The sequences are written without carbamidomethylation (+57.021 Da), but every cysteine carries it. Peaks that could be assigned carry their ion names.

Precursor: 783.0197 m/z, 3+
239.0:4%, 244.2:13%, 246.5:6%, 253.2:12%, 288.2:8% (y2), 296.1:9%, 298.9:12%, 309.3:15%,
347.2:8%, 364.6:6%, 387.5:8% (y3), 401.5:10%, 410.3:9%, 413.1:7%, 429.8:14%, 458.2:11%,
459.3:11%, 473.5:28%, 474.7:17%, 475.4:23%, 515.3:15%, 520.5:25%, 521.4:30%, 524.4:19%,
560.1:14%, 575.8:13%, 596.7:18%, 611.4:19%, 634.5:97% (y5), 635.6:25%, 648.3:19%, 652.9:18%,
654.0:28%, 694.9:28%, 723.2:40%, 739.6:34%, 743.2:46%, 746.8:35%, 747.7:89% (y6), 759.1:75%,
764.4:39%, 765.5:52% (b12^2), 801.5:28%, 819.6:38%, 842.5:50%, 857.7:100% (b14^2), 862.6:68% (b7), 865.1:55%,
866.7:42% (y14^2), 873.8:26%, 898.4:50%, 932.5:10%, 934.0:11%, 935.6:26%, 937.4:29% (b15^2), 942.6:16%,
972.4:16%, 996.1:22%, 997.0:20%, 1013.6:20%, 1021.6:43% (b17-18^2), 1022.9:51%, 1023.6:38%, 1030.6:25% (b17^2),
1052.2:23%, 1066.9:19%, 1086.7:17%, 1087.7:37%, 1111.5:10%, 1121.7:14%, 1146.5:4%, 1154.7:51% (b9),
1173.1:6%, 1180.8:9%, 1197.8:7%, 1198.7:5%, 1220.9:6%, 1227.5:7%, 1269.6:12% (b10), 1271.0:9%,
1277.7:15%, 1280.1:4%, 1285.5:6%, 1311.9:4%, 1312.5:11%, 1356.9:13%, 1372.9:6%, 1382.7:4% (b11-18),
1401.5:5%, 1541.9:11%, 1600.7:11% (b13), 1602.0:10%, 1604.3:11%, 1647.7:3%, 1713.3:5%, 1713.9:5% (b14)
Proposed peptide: DLEEEFVYEDMEALCSVLR, 0.99
PTMs: only the fixed ones
Molecular formula: C101H155N23O37S2
Error: -1.0 ppm
Cleavages seen: 10 of 18
From protein: Interferon-related developmental regulator 2 (IFRD2, Q12894)
Position in protein: 293-311
Organism: Homo sapiens
Order not fixed by the main ion series: D1-E5, F6-V7, Y8-E9, M11-E12, L18-R19

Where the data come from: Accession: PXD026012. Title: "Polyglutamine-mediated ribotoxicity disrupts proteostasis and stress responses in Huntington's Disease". The study covers Homo sapiens and Mus musculus. Polysome or detergent-resistant aggregate proteins precipitated with methanol-chloroform, reduced, alkylated and trypsin digested in urea. Peptides were separated by nanoLC on a C18 EASY-Spray column and analysed by data-dependent MS/MS on a Q Exactive Plus or Orbitrap Elite. The sample: method: CID, ion trap MS/MS peak list (MaxQuant). Proteins were digested with trypsin. Fragment masses are of low resolution, good to about 0.5 m/z.